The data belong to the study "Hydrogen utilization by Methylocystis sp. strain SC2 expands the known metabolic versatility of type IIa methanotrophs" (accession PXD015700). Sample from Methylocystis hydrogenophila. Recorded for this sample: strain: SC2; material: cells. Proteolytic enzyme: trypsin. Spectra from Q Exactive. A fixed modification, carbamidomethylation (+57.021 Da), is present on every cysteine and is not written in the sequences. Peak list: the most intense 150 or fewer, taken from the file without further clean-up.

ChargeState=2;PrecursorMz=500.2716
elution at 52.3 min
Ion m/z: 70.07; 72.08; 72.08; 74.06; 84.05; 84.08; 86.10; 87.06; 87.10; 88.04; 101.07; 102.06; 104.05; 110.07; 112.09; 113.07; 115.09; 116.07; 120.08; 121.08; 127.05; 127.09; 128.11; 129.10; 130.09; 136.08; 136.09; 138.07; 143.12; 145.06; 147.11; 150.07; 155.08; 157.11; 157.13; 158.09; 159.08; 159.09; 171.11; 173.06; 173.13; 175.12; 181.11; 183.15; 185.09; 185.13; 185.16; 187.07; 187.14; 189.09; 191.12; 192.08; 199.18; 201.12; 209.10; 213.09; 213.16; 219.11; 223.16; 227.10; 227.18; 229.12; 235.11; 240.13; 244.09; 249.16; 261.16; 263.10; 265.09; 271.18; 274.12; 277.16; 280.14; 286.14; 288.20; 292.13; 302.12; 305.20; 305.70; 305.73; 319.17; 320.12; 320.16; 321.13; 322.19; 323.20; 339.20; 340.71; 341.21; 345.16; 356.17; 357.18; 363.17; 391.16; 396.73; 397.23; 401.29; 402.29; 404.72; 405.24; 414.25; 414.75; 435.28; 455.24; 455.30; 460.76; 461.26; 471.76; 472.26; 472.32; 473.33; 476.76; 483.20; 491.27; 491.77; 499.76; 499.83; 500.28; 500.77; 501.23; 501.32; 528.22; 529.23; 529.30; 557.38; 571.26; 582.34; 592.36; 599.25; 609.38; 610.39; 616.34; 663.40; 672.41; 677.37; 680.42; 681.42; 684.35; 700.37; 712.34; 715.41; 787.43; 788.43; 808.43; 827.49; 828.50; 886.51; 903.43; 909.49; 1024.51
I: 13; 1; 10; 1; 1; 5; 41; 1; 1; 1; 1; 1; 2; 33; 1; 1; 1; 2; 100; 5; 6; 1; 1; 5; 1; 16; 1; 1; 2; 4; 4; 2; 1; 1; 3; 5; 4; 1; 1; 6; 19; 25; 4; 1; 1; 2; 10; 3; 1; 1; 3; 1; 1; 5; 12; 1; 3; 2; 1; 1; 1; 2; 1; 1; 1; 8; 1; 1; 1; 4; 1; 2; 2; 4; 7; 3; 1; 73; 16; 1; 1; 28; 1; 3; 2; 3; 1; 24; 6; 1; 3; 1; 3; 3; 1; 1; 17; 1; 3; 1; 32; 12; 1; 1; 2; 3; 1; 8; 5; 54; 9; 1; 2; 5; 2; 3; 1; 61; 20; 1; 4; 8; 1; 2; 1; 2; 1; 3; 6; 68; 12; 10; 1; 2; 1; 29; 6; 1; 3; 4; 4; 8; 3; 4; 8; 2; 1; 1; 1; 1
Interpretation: GDFAHALLR
Assignment confidence: confident, 99%
Elemental formula: C45H70N14O12
Precursor mass error: -1.1 ppm
Intensity explained: 78%
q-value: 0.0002
Precursor neutral mass: 998.529 Da
Stretches of unproven order: none
Ion assignments: 86.10: imm. L/I; 87.10: imm. L/I iso1; 88.04: imm. D; 110.07: imm. H; 112.09: imm. R-NH3; 120.08: imm. F; 121.08: imm. F iso1; 145.06: a2; 157.11: y1-H2O; 157.13: int. AL-CO; 158.09: y1-NH3; 173.06: b2; 175.12: y1; 181.11: int. AH-CO; 185.13: int. AL; 191.12: int. FA-CO; 199.18: int. LL-CO; 209.10: int. AH; 219.11: int. FA; 227.18: int. LL; 235.11: int. DF-CO; 263.10: int. DF; 271.18: y2-NH3; 280.14: int. AHA; 288.20: y2; 292.13: a3; 302.12: b3-H2O; 305.20: y5++; 305.70: y5++ iso1; 320.12: b3; 321.13: b3 iso1; 322.19: int. HAL; 340.71: y6++; 341.21: y6++ iso1; 356.17: int. FAH; 357.18: int. FAH iso1; 363.17: a4; 391.16: b4; 401.29: y3; 402.29: y3 iso1; 414.25: y7++; 414.75: y7++ iso1; 455.30: y4-NH3; 471.76: y8++; 472.26: y8++ iso1; 472.32: y4; 473.33: y4 iso1; 491.27: p-H2O++; 491.77: p-H2O++ iso1; 500.28: p++; 500.77: p++ iso1; 528.22: b5; 529.23: b5 iso1; 571.26: a6; 592.36: y5-NH3; 599.25: b6; 609.38: y5; 610.39: y5 iso1; 663.40: y6-NH3; 680.42: y6; 681.42: y6 iso1; 684.35: a7; 712.34: b7; 827.49: y7; 828.50: y7 iso1